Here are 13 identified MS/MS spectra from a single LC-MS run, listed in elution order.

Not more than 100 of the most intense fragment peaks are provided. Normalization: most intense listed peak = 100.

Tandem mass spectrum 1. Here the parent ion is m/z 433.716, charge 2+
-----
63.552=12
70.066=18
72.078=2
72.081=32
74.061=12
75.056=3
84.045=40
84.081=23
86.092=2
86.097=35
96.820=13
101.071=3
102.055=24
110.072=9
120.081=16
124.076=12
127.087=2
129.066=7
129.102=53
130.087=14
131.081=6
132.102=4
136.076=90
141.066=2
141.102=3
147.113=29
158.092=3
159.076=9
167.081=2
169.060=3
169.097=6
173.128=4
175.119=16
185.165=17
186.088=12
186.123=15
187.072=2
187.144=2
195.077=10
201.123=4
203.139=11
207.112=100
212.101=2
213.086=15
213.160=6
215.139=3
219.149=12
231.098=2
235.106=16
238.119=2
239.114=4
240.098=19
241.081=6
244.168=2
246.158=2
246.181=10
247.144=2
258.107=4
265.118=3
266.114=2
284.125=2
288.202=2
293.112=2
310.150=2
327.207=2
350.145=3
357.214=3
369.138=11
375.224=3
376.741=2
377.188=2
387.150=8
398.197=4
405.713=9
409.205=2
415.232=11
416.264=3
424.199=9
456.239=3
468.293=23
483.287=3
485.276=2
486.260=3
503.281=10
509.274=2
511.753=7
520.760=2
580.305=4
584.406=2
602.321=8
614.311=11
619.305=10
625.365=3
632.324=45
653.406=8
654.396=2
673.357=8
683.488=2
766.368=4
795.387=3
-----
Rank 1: AYEQEVK, high
Peak identities: 72.081 imm V; 84.045 imm E-18; 84.081 imm K-17; 101.071 imm Q; 102.055 imm E; 129.102 y1-18; 130.087 y1-17; 136.076 imm Y; 147.113 y1; 207.112 a2; 235.106 b2; 246.181 y2; 357.214 y3-18; 369.138 int(EQE-18); 375.224 y3; 387.150 int(EQE); 398.197 y6^2; 486.260 y4-17; 503.281 y4; 614.311 y5-18; 632.324 y5; 795.387 y6

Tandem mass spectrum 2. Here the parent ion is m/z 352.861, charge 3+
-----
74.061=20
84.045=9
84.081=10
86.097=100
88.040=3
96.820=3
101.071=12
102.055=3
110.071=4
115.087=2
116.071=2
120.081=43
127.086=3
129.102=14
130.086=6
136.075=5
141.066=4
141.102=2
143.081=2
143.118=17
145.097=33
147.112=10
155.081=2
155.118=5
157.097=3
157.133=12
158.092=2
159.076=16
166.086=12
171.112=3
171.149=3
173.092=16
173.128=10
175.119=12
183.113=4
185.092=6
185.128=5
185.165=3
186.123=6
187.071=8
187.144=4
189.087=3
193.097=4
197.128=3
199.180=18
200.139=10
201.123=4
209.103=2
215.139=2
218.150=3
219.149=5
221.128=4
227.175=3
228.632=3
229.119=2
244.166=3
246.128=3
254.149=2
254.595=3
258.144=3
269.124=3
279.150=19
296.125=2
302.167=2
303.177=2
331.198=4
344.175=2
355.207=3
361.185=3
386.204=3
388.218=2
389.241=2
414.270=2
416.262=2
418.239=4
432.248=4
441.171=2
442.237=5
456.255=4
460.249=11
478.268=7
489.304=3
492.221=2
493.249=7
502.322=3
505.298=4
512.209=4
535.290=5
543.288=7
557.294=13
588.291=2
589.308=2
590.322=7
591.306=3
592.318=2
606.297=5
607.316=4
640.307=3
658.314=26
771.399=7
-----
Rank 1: TALIDTSHAK, high
Peak identities: 74.061 y1^2; 84.081 imm K-17; 86.097 imm L/I; 88.040 imm D; 110.071 imm H; 129.102 y1-18; 130.086 y1-17; 145.097 a2; 147.112 y1; 155.081 b2-18; 173.092 b2; 200.139 y2-18; 201.123 y2-17; 218.150 y2; 355.207 y3; 386.204 y7^2; 441.171 int(DTSH); 442.237 y4; 478.268 y9^2; 543.288 y5; 640.307 y6-18; 658.314 y6; 771.399 y7

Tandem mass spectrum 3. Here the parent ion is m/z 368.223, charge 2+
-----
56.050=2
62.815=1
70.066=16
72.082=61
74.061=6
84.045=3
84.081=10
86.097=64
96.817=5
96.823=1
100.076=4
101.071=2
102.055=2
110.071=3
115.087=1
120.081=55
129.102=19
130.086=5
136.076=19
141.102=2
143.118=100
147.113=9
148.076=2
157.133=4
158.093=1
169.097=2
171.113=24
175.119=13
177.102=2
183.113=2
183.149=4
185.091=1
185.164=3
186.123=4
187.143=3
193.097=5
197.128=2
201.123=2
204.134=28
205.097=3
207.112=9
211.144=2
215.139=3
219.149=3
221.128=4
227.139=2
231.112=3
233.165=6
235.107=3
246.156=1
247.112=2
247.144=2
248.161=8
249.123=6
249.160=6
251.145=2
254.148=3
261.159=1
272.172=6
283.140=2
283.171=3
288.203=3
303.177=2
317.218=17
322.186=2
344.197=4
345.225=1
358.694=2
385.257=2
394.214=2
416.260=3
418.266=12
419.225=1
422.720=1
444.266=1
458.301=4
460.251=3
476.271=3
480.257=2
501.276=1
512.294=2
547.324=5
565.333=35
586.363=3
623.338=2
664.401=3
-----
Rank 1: AVFTIGK, high
Peak identities: 72.082 imm V; 74.061 imm T; 84.081 imm K-17; 86.097 imm L/I; 120.081 imm F; 129.102 y1-18; 130.086 y1-17; 143.118 a2; 147.113 y1; 171.113 b2; 186.123 y2-18; 187.143 int(TI-28); 197.128 int(TI-18); 201.123 y4-17^2; 204.134 y2; 215.139 int(TI); 219.149 int(VF-28); 221.128 int(FT-28); 231.112 int(FT-18); 247.144 int(VF); 249.123 int(FT); 283.171 y5^2; 317.218 y3; 418.266 y4; 419.225 b4; 547.324 y5-18; 565.333 y5; 664.401 y6

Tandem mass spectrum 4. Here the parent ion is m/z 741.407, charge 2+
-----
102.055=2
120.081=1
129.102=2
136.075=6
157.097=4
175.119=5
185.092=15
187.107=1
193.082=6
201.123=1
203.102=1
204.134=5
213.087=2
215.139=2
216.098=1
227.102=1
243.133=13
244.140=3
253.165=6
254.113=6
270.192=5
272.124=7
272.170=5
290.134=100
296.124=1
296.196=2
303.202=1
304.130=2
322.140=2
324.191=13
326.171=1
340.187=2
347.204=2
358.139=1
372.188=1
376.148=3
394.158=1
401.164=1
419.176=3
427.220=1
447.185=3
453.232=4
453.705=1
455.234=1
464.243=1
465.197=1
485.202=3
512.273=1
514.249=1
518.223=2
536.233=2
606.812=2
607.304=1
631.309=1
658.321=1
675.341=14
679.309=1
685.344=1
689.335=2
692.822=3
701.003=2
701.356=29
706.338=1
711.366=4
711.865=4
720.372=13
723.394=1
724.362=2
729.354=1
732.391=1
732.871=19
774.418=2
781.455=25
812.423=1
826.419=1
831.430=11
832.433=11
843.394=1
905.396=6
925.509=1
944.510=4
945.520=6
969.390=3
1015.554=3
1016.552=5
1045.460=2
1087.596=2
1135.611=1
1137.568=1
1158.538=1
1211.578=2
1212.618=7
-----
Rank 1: LRPSVLDPAGEATR, fairly high
Peak identities: 102.055 imm E; 175.119 y1; 253.165 b2-17; 270.192 b2; 347.204 y3; 606.812 y12^2; 701.356 y7; 781.455 b7; 1135.611 b11; 1212.618 y12
Probable co-eluting peptide: ETYAALGVPTGSASR/2 at m/z 740.37, with 394.158 b3; 465.197 b4; 536.233 b5; 675.341 y7; 706.338 b7; 831.430 y9; 944.510 y10; 1015.554 y11

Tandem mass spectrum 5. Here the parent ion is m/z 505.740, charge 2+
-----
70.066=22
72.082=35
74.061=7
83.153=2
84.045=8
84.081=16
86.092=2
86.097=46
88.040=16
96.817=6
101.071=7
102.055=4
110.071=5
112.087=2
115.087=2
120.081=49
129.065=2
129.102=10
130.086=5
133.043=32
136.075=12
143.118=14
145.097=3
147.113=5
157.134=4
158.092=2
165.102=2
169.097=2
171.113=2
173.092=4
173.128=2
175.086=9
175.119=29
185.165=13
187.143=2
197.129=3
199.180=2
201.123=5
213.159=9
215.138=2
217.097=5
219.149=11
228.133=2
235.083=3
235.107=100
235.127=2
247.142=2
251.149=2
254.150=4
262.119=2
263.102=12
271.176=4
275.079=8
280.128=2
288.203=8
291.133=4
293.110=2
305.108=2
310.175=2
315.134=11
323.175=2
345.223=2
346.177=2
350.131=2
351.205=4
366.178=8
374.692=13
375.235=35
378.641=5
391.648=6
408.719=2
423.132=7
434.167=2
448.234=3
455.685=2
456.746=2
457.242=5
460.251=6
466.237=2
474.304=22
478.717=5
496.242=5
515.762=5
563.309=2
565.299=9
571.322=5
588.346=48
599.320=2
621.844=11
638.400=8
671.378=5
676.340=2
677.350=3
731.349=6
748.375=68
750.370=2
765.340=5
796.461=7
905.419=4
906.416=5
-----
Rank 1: DFC[+57.0215]NVSLR, high
Peak identities: 72.082 imm V; 86.097 imm L/I; 88.040 a1; 112.087 imm R-17; 120.081 imm F; 133.043 imm C(cam); 158.092 y1-17; 173.128 int(SL-28); 175.119 y1; 201.123 int(SL); 235.107 a2; 263.102 b2; 271.176 y2-17; 275.079 int(C[+57.0215]N); 288.203 y2; 366.178 y6-17^2; 374.692 y6^2; 375.235 y3; 423.132 b3; 474.304 y4; 571.322 y5-17; 588.346 y5; 731.349 y6-17; 748.375 y6

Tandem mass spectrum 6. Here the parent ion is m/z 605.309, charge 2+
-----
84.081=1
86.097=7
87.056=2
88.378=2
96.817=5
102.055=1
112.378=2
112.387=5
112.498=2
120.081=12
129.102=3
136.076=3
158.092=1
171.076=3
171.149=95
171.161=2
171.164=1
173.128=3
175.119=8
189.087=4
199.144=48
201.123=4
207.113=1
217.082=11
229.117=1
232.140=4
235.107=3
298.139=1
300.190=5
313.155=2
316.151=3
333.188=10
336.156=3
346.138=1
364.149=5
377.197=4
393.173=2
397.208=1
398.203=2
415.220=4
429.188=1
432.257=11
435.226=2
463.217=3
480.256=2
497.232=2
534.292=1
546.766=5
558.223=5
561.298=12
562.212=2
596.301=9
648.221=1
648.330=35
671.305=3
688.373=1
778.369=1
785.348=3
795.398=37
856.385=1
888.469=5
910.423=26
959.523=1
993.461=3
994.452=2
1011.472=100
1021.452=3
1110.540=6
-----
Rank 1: VVTDFSEVTGR, high
Peak identities: 102.055 imm E; 120.081 imm F; 158.092 y1-17; 171.149 a2; 173.128 int(VT-28); 175.119 y1; 189.087 int(TD-28); 199.144 b2; 201.123 int(VT); 207.113 int(FS-28); 217.082 int(TD); 229.117 int(EV); 232.140 y2; 235.107 int(FS); 300.190 b3; 316.151 y6-17^2; 333.188 y3; 346.138 int(TDF-18); 364.149 int(TDF); 397.208 b4-18; 398.203 y7^2; 415.220 b4; 432.257 y4; 463.217 int(VTDF); 497.232 y9-18^2; 546.766 y10-18^2; 561.298 y5; 596.301 prec-18^2; 648.330 y6; 795.398 y7; 910.423 y8; 993.461 y9-18; 994.452 y9-17; 1011.472 y9; 1110.540 y10

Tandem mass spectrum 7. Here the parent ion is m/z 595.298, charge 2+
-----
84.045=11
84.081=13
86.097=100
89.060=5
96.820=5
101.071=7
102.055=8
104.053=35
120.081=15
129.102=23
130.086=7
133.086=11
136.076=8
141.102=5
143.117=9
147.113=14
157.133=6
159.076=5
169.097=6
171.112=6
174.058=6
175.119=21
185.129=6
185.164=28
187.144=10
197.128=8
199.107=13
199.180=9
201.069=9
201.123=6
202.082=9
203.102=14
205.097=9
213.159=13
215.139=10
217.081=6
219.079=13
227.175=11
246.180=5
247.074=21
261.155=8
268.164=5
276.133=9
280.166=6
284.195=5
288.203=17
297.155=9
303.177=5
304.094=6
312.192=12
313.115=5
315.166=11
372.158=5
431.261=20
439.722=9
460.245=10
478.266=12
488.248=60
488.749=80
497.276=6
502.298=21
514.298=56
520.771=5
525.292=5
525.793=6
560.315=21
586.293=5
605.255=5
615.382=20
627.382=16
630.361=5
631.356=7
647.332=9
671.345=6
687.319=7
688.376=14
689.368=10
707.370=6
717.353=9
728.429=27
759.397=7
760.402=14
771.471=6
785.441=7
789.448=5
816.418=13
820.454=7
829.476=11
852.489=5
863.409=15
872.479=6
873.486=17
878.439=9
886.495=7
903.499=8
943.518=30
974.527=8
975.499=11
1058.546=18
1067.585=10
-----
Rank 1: MDGGTTLPELR, high
Peak identities: 84.045 imm E-18; 86.097 imm L/I; 102.055 imm E; 104.053 imm M; 175.119 y1; 219.079 a2; 247.074 b2; 288.203 y2; 304.094 b3; 312.192 int(TLP); 497.276 y4-17; 514.298 y4; 520.771 y10-18^2; 586.293 prec-18^2; 627.382 y5; 728.429 y6; 829.476 y7; 886.495 y8; 943.518 y9; 1058.546 y10

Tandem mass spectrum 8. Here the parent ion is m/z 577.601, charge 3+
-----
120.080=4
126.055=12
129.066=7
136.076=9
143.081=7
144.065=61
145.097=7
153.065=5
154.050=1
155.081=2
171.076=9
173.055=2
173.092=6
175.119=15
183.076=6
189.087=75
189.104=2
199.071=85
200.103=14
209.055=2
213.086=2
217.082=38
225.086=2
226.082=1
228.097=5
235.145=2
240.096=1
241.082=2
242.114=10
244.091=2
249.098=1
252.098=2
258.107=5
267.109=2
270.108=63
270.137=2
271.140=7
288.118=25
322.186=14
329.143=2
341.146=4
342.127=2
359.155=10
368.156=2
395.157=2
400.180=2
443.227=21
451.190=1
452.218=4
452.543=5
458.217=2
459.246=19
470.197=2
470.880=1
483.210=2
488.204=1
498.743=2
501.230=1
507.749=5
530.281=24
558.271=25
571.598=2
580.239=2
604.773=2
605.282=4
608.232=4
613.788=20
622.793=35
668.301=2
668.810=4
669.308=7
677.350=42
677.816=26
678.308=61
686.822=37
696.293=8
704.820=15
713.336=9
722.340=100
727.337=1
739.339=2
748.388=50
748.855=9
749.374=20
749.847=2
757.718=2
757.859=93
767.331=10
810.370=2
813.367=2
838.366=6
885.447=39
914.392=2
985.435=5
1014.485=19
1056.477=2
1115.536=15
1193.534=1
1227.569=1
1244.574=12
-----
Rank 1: DTAAQETEHAFAHFR, high
Peak identities: 120.080 imm F; 143.081 int(AA); 145.097 int(TA-28); 155.081 int(TA-18); 173.092 int(TA); 175.119 y1; 189.087 a2; 199.071 b2-18; 200.103 int(AQ); 217.082 b2; 240.096 int(QE-18); 249.098 int(EH-18); 258.107 int(QE); 267.109 int(EH); 270.108 b3-18; 271.140 int(AAQ); 288.118 b3; 322.186 y2; 329.143 int(AQE); 341.146 b4-18; 359.155 b4; 368.156 int(TEH); 400.180 int(AAQE); 443.227 y7^2; 459.246 y3; 498.743 y8-18^2; 507.749 y8^2; 530.281 y4; 558.271 y9^2; 571.598 prec-18^3; 613.788 y10-18^2; 622.793 y10^2; 677.350 y5; 677.816 y11-18^2; 678.308 y11-17^2; 686.822 y11^2; 713.336 y12-18^2; 722.340 y12^2; 748.388 y6; 748.855 y13-18^2; 757.859 y13^2; 885.447 y7; 1014.485 y8; 1115.536 y9; 1244.574 y10

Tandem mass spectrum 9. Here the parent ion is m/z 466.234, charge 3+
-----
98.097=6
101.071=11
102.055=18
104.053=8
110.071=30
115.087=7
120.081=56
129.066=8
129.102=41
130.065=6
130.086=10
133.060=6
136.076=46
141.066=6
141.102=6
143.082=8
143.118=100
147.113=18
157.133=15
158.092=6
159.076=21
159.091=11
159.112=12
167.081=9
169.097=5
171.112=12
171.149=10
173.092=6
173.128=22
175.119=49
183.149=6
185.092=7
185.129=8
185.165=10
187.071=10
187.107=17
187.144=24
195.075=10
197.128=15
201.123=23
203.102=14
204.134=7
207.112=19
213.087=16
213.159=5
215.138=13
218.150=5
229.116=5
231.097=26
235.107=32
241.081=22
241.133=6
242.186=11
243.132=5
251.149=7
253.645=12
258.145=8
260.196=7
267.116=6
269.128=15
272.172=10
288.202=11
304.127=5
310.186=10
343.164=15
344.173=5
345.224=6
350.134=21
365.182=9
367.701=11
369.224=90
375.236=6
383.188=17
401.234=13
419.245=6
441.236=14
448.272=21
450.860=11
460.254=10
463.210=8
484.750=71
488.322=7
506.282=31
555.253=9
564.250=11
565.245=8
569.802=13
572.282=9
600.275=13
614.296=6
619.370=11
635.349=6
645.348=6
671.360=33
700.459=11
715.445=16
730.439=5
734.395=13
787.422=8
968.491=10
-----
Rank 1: EEGISFDIHPPR, high
Peak identities: 102.055 a1; 110.071 imm H; 120.081 imm F; 158.092 y1-17; 175.119 y1; 231.097 a2; 241.081 b2-18; 253.645 y4^2; 258.145 int(GIS); 272.172 y2; 310.186 y5^2; 350.134 int(SFD); 367.701 y6^2; 369.224 y3; 441.236 y7^2; 484.750 y8^2; 506.282 y4; 569.802 y10^2; 619.370 y5; 734.395 y6; 968.491 y8

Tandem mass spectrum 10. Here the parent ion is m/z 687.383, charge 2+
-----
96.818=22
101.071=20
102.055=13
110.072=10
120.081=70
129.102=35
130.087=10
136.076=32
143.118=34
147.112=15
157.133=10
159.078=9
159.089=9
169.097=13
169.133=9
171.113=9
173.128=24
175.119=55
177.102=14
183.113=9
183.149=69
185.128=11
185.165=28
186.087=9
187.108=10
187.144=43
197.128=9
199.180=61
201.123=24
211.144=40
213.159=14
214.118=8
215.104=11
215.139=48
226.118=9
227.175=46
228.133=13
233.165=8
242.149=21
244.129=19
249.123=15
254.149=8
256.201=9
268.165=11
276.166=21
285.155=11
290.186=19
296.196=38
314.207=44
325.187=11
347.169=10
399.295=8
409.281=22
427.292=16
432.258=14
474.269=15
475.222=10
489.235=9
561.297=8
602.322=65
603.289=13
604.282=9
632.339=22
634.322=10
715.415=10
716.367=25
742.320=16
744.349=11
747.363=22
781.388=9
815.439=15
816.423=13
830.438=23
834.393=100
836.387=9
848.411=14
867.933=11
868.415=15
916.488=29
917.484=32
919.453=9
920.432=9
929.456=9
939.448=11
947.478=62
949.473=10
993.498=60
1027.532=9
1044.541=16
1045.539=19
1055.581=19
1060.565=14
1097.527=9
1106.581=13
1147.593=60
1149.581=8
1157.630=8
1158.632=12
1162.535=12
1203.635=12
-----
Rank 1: LLSLLSDAEGVTR, high
Peak identities: 102.055 imm E; 175.119 y1; 199.180 a2; 227.175 b2; 276.166 y2; 296.196 b3-18; 314.207 b3; 399.295 a4; 409.281 b4-18; 427.292 b4; 432.258 y4; 561.297 y5; 632.339 y6; 747.363 y7; 834.393 y8; 947.478 y9; 1060.565 y10; 1147.593 y11

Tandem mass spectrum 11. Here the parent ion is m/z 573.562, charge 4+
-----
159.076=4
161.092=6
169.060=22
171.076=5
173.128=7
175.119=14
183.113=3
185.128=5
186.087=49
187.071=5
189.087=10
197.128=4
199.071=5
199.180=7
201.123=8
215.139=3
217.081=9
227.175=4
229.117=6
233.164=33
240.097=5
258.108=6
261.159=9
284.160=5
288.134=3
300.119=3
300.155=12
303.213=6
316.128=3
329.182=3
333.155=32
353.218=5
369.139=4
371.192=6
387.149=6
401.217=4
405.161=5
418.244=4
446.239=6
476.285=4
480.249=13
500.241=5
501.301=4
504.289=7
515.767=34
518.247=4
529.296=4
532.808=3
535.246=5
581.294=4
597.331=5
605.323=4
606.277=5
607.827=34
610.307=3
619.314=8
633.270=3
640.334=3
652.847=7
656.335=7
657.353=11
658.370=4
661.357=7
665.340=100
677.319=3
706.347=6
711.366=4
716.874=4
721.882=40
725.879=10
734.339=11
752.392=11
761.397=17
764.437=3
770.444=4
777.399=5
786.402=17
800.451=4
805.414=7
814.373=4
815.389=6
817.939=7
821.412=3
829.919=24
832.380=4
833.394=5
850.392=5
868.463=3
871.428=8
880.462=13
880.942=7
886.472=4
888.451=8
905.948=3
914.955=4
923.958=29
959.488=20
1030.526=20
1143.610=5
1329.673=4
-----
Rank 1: AKTEVQIAEQEAIKFETLSR, fairly high
Peak identities: 175.119 y1; 183.113 b2-17; 284.160 b3-17; 329.182 b6^2; 476.285 y4; 501.301 a5; 529.296 b5; 532.808 y9^2; 597.331 y10^2; 605.323 y5; 640.334 b6-17; 652.847 y11-17^2; 657.353 b6; 661.357 y11^2; 716.874 y12-18^2; 725.879 y12^2; 752.392 y6; 761.397 y13^2; 770.444 b7; 817.939 y14^2

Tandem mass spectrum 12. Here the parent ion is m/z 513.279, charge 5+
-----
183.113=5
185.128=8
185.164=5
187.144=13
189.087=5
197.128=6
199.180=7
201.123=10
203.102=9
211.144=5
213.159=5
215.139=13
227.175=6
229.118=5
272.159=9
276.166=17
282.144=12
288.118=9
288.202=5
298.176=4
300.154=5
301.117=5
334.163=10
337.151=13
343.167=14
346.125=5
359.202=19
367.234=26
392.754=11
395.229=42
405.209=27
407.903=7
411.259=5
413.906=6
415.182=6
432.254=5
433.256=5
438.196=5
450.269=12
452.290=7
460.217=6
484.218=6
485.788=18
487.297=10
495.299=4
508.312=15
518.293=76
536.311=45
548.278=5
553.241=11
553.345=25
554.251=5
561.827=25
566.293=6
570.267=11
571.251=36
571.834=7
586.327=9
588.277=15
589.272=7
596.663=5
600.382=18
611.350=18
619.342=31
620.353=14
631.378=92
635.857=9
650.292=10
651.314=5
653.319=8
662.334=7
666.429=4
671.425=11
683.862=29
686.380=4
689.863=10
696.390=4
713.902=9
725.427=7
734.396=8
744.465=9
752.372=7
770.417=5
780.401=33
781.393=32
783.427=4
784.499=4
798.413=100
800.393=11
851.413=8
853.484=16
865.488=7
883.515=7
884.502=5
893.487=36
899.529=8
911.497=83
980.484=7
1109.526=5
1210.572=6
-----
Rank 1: ITEDLWTHVVEPATADLALKPSR, high
Peak identities: 187.144 a2; 197.128 b2-18; 215.139 b2; 359.202 y3; 392.754 y7^2; 413.906 y12^3; 450.269 y8^2; 485.788 y9^2; 487.297 y4; 536.311 y10^2; 548.278 b9^2; 571.834 y11^2; 600.382 y5; 611.350 y12-18^2; 620.353 y12^2; 653.319 b11-18^2; 662.334 b11^2; 671.425 y6; 784.499 y7; 899.529 y8

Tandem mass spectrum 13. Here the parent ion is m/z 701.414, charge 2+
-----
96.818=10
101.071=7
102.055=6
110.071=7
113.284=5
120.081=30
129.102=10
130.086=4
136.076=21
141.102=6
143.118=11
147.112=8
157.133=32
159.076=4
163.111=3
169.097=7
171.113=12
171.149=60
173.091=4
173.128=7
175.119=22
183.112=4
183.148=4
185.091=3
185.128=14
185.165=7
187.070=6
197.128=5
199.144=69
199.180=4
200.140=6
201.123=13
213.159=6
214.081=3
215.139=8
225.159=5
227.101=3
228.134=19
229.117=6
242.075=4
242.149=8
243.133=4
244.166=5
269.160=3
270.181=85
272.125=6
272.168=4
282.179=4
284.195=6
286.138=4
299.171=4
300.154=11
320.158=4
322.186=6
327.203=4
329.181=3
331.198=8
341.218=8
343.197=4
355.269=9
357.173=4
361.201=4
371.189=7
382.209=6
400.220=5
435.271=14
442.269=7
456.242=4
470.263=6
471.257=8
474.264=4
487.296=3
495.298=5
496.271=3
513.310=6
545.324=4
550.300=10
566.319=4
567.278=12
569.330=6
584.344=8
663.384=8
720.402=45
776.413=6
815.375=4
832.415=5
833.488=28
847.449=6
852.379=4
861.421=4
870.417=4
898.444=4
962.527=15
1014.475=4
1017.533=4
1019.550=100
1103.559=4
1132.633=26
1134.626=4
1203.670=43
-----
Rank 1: VVAIGELGLDLFR, fairly high
Peak identities: 102.055 imm E; 120.081 imm F; 143.118 int(VA-28); 157.133 int(AI-28); 159.076 int(GE-28); 171.113 int(VA); 171.149 a2; 175.119 y1; 185.128 int(AI); 187.070 int(GE); 199.144 b2; 201.123 int(LD-28); 215.139 int(EL-28); 229.117 int(LD); 242.149 int(AIG); 243.133 int(EL); 270.181 b3; 284.195 int(VAI); 286.138 int(GLD); 300.154 int(IGE); 322.186 y2; 341.218 int(VAIG); 357.173 int(GELG); 371.189 int(AIGE); 435.271 y3; 550.300 y4; 569.330 b6; 663.384 y5; 720.402 y6; 833.488 y7; 962.527 y8; 1019.550 y9; 1132.633 y10; 1203.670 y11

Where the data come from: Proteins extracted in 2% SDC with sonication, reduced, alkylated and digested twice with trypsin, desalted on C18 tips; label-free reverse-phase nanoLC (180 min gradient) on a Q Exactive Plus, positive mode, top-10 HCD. For digestion, trypsin was used. The technique used to fragment the peptides was HCD.